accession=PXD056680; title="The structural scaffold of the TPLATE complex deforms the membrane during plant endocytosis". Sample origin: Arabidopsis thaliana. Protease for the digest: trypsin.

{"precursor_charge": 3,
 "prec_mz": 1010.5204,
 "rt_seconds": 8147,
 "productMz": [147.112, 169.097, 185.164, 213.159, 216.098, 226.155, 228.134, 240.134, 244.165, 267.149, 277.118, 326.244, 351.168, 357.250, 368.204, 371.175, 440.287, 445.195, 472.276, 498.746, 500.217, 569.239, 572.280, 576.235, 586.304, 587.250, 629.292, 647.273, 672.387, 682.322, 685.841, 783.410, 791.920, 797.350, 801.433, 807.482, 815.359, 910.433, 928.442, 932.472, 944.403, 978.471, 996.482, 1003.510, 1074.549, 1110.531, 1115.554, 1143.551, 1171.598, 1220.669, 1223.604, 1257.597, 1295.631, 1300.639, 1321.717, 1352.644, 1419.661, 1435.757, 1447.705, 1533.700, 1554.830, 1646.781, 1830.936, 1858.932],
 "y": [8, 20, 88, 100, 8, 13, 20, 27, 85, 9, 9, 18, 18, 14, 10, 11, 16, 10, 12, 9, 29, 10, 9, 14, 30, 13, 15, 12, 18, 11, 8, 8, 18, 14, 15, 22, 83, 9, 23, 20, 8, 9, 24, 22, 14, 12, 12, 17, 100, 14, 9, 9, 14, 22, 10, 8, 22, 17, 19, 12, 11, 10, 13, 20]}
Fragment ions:
- y(1), 147.11
- y(2), 244.17
- y(3), 357.25
- y(4), 472.28
- y(6), 672.39
- y(7), 801.43
- y(8), 932.47
- y(9), 1003.51
- y(10), 1074.55
- y(11), 1171.60
- y(11)(2+), 586.30
- y(12), 1300.64
- y(13), 1447.71
- y(23)(2+), 1295.63
- y(24)(2+), 1352.64
- b(2), 213.16
- b(3), 326.24
- b(4), 440.29
- b(7), 807.48
- b(11), 1220.67
- b(12), 1321.72
- b(13), 1435.76
- b(14)(2+), 791.92
- b(16), 1858.93
- y(2)-H2O, 226.16
- a(2), 185.16
- a(16), 1830.94
- internal PA, 169.10
- internal TN, 216.10
- internal IN, 228.13
- internal PAA, 240.13
- internal FE, 277.12
- internal PNR, 368.20
- internal PAAM, 371.18
- internal ESID, 445.20
- internal PAAME, 500.22
- internal PAAMES, 587.25
- internal PSTQTN, 629.29
Ranking:
1. VIINPNRPSTQTNFFEPAAMESIDIPK (prob. 99%)
Theoretical neutral mass: 3028.5328 Da; Precursor mass error: +2.2 ppm; Explained intensity: 70%; Backbone bonds with an ion: 19 of 26; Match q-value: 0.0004; Residues the ladder does not order: V1-I2, P5-R7, P8-Q11, S22-I23